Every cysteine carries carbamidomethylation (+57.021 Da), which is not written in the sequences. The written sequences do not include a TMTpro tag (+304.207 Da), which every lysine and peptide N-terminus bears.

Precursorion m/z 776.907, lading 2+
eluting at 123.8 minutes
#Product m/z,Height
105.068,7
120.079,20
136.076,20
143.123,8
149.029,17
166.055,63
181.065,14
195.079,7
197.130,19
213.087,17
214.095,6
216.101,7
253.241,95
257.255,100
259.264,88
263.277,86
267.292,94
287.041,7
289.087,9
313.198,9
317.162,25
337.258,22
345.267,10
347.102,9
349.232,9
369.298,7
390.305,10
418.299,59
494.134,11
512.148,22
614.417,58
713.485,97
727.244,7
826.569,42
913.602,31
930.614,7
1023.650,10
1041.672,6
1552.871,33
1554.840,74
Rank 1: LPVVISQCGEM[+15.9949] (0.99)
PTMs: oxidation on M11 | Elemental formula: C60[13C]7H114N14[15N]2O21S2 | Intensity explained: 34% | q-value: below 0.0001
Annotated peaks:
- b4, 713.485
- y1, 166.055
- b1, 418.299
- b3, 614.417
- b5, 826.569
- b6, 913.602
- y4, 512.148
- y4-H2O, 494.134
- b7-H2O, 1023.650
- a1, 390.305
- internal CGE, 347.102
- y6, 727.244
- b7, 1041.672

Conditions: Species of origin: Cricetulus griseus. Conditions of this sample: run type: fraction series; strain: CHO-K1 GS; material: cells; extract: tryptic peptides, high pH reversed-phase fraction; fraction: fraction 3. Digestion: trypsin. Spectrometer: timsTOF Pro.